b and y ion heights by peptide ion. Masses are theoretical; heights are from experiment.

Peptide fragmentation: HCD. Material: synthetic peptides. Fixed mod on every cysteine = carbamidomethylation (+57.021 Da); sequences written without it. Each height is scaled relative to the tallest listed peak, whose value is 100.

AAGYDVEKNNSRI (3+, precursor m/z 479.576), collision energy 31
• 143.081 — 29 b2
• 200.103 — 5 b3
• 366.212 — 3 y6 2+
• 430.733 — 6 y7 2+
• 480.267 — 48 y8 2+
• 537.781 — 35 y9 2+
• 619.312 — 14 y10 2+
• 647.823 — 100 y11 2+
• 683.341 — 29 y12 2+
• 731.416 — 15 y6
• 860.458 — 25 y7
• 959.527 — 6 y8
• 1074.554 — 7 y9

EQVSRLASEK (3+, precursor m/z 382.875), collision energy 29
• 147.113 — 34 y1
• 258.108 — 4 b2
• 276.155 — 5 y2
• 352.208 — 11 y6 2+
• 363.187 — 16 y3
• 395.725 — 100 y7 2+
• 434.225 — 12 y4
• 445.259 — 66 y8 2+
• 509.288 — 3 y9 2+
• 547.309 — 6 y5
• 790.442 — 5 y7
• 871.463 — 2 b8

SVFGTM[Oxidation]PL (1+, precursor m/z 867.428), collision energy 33
• 187.108 — 18 b2
• 229.155 — 100 y2
• 376.190 — 62 y3
• 391.198 — 12 b4
• 492.245 — 22 b5
• 534.259 — 11 y5
• 639.281 — 12 b6
• 681.328 — 24 y6

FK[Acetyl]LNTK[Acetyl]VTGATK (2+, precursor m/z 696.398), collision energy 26
• 147.113 — 5 y1
• 248.160 — 8 y2
• 318.181 — 78 b2
• 376.219 — 8 y4
• 431.265 — 21 b3
• 477.267 — 18 y5
• 481.269 — 1 y9 2+
• 537.811 — 3 y10 2+
• 545.308 — 3 b4
• 576.335 — 11 y6
• 622.864 — 13 y11 2+
• 646.356 — 2 b5
• 746.441 — 10 y7
• 816.461 — 2 b6
• 847.488 — 14 y8
• 915.530 — 3 b7
• 961.531 — 54 y9
• 1074.615 — 100 y10
• 1144.636 — 3 b10
• 1244.721 — 4 y11